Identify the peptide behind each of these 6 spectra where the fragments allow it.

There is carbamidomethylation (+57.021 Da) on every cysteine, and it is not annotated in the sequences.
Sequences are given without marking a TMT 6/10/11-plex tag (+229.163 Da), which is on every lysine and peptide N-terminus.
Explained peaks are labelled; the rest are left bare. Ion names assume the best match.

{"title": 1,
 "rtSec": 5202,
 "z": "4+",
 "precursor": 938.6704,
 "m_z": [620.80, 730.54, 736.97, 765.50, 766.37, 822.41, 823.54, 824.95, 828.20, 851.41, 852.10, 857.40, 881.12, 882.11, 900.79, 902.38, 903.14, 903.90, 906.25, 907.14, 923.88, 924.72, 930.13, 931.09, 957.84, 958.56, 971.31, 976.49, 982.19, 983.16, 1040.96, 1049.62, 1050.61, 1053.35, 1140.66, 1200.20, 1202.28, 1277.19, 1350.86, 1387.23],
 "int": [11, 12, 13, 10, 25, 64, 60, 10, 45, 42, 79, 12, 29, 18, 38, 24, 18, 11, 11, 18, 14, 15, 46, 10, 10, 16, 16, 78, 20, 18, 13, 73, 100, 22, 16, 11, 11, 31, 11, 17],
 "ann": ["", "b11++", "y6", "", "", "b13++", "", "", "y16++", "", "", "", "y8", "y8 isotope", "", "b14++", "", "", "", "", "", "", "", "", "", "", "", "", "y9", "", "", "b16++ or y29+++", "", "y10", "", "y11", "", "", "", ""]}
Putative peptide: QTFTGHESDINAICFFPN[Deamidated]GNAFATGSDDATCR
Confidence: 35%
Next best: QTFTGHESDIN[Deamidated]AICFFPNGNAFATGSDDATCR, probability 15%; QTFTGHESDINAICFFPNGN[Deamidated]AFATGSDDATCR, probability 5%
Same sequence; the site is what is uncertain.

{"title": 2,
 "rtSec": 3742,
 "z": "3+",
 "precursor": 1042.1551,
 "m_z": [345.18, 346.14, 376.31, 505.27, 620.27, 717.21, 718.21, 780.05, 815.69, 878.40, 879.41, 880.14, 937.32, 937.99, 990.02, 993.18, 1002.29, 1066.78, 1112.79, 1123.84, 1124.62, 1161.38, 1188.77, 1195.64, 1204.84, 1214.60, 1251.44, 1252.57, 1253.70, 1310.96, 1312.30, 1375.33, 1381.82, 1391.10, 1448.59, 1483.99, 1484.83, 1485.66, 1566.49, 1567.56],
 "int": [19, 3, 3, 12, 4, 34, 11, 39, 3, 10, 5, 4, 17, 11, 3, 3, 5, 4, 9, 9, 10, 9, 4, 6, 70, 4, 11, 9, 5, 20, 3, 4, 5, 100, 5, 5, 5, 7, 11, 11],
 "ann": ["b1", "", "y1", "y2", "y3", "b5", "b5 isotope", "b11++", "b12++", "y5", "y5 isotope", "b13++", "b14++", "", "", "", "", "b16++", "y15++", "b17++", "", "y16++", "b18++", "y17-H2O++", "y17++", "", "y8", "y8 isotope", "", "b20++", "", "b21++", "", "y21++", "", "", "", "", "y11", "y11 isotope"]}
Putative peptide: N[Deamidated]GSLDSPGKQDAEDEEDEEDEK
Confidence: 95%
Next best: -

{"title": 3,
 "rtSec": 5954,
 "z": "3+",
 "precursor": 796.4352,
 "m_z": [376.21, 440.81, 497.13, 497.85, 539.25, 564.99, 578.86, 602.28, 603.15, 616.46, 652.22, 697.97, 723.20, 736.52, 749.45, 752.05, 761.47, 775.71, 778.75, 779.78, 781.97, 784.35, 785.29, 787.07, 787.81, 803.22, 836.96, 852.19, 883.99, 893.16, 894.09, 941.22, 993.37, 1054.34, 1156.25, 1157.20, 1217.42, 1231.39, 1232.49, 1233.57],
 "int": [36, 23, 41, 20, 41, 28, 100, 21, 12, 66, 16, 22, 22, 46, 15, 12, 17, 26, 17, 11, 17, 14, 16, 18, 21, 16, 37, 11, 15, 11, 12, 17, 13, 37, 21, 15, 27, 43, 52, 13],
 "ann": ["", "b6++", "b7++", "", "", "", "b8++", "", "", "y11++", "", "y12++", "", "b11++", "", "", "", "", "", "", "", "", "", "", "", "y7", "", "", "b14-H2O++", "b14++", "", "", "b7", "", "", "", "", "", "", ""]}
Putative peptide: AHQAN[Deamidated]QLYPFAISLIESVR
Confidence: 65%
Next best: AHQANQ[Deamidated]LYPFAISLIESVR, probability 20%; AHQ[Deamidated]ANQLYPFAISLIESVR, probability 5%
Same sequence; the site is what is uncertain.

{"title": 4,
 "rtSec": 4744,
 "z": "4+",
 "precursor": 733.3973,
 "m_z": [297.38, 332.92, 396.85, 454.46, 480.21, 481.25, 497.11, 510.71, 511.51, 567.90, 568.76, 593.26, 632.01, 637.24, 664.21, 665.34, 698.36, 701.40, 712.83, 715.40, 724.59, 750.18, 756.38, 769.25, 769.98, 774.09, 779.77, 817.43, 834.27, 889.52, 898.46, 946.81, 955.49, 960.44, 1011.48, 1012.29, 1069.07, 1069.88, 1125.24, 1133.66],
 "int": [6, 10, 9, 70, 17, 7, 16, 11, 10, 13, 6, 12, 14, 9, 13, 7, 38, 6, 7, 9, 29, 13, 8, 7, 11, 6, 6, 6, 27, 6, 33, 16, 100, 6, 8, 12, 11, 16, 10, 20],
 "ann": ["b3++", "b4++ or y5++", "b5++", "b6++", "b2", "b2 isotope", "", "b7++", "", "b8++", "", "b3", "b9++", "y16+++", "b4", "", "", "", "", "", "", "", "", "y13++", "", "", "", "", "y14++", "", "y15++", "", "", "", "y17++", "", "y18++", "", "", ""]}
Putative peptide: LHIAQDINQENLQLFLGSYNGRR isolated at M+2
Confidence: 75%
Next best: LHIAQDINQENLQLFLGSYN[Deamidated]GRR isolated at M+1, probability 15%
The extra dalton could be deamidation or an isotope peak.

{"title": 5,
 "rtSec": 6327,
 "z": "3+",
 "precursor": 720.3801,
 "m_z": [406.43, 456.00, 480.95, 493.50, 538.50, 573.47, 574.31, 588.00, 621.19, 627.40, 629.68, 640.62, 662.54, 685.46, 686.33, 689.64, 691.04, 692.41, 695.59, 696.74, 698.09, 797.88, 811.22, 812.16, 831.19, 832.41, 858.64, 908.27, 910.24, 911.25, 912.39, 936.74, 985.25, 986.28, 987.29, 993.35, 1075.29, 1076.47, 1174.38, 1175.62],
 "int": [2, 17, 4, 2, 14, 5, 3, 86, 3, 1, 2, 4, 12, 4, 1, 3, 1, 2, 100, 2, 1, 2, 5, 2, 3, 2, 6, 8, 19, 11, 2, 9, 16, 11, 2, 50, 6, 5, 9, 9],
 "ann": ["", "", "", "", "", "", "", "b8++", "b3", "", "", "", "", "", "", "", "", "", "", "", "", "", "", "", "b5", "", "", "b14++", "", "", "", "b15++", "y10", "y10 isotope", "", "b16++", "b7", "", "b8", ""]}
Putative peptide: YVEPIEDVPCGNIVGLVG
Confidence: 60%
Next best: -

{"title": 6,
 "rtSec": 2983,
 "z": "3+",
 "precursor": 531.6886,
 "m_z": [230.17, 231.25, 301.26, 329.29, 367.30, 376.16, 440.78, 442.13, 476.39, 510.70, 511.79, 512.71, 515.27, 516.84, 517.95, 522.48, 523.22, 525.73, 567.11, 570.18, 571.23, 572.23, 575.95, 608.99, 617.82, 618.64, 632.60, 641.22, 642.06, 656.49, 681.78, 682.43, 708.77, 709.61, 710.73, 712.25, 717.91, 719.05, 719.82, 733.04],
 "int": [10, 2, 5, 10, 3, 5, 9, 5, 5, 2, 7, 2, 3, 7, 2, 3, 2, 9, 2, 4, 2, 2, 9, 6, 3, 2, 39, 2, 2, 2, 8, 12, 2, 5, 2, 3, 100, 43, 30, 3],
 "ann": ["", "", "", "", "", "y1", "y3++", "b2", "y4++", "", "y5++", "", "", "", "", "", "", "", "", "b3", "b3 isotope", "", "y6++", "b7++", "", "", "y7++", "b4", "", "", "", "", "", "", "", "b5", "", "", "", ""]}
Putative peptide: VLQAAFKK isolated at M+1
Confidence: 99%
Next best: -

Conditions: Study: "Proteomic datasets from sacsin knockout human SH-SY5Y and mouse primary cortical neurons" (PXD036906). Sampled organism(s): Mus musculus. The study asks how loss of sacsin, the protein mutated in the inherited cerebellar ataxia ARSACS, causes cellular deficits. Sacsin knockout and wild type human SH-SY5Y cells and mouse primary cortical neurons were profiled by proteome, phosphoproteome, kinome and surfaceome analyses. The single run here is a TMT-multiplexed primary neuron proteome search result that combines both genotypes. Enzyme used for proteolysis: trypsin. The data were collected using CID fragmentation. Fragment tolerance: 0.5 m/z.